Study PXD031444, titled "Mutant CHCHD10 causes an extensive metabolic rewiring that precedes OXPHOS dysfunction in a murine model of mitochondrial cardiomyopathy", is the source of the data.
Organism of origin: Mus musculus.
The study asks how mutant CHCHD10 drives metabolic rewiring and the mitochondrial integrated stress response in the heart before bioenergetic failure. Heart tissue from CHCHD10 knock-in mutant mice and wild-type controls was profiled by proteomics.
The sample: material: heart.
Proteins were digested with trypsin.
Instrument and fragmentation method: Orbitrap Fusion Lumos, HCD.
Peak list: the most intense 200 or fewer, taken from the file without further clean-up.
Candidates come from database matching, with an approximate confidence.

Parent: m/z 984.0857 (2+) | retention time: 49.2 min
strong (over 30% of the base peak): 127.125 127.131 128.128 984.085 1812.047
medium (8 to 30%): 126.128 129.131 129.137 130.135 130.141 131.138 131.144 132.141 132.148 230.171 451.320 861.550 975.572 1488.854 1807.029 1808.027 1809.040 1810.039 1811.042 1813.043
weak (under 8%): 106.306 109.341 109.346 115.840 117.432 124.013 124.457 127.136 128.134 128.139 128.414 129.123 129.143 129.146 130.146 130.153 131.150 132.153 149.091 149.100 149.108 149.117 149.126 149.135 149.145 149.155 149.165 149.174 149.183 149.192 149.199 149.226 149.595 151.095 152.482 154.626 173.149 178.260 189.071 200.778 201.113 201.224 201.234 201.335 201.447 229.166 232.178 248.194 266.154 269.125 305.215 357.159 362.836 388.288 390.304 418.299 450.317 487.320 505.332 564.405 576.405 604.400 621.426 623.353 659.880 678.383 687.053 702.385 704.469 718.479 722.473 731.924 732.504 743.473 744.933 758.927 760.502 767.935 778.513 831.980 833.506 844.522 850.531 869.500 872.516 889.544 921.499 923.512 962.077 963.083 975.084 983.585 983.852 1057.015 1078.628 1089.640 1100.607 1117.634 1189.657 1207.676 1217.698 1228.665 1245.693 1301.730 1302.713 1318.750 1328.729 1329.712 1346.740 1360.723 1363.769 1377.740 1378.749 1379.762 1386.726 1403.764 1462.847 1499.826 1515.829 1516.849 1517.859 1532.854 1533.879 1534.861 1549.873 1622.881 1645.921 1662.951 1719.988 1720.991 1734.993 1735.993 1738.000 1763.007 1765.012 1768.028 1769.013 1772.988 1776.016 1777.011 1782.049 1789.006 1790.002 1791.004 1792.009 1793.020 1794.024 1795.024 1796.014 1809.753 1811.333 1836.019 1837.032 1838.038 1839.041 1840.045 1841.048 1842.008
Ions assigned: 451.32 is y1, 564.41 is y2, 621.43 is y3, 722.47 is y4, 850.53 is y5, 1078.63 is y7, 1207.68 is y8, 1363.77 is y9, 1462.85 is y10, 731.92 is y10 2+, 1549.87 is y11, 418.30 is b1, 505.33 is b2, 604.40 is b3, 760.50 is b4, 889.54 is b5, 1117.63 is b7, 1245.69 is b8, 623.35 is b8 2+, 1346.74 is b9, 1403.76 is b10, 702.39 is b10 2+, 1516.85 is b11, 758.93 is b11 2+, 704.47 is y4-H2O, 833.51 is y5-NH3, 1189.66 is y8-H2O, 1532.85 is y11-NH3, 487.32 is b2-H2O, 743.47 is b4-NH3, 872.52 is b5-NH3, 1100.61 is b7-NH3, 1228.67 is b8-NH3, 1328.73 is b9-H2O, 1329.71 is b9-NH3, 1386.73 is b10-NH3, 1499.83 is b11-NH3, 390.30 is a1, 576.41 is a3, 732.50 is a4, 861.55 is a5, 1089.64 is a7, 1217.70 is a8, 1318.75 is a9, 1488.85 is a11, 975.08 is precursor-H2O 2+, 975.57 is precursor-NH3 2+, 984.09 is precursor 2+, 357.16 is int(PMQ), 305.22 is cleaved tag, 126.13 is reporter ion, 127.13 is reporter ion, 127.13 is reporter ion, 127.14 is reporter ion, 128.13 is reporter ion, 128.13 is reporter ion, 128.14 is reporter ion, 129.13 is reporter ion, 129.14 is reporter ion, 129.14 is reporter ion, 129.15 is reporter ion, 130.14 is reporter ion, 130.14 is reporter ion, 130.15 is reporter ion, 131.14 is reporter ion, 131.14 is reporter ion, 131.15 is reporter ion, 132.14 is reporter ion, 132.15 is reporter ion, 132.15 is reporter ion, 1517.86 is b11 13C
Likeliest peptide: (tmtpro)-ISVREPMQTGIK(tmtpro)
Posterior probability: 99%
Competing matches: n/a
Chemical formula: C74[13C]14H153N19[15N]4O24S
Calculated monoisotopic mass: 1966.1531 Da
Precursor mass error: +1.9 ppm
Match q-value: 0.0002
Protein match: ATP synthase F(1) complex subunit alpha, mitochondrial (Atp5f1a, Q03265)
Stretches of unproven order: P6-M7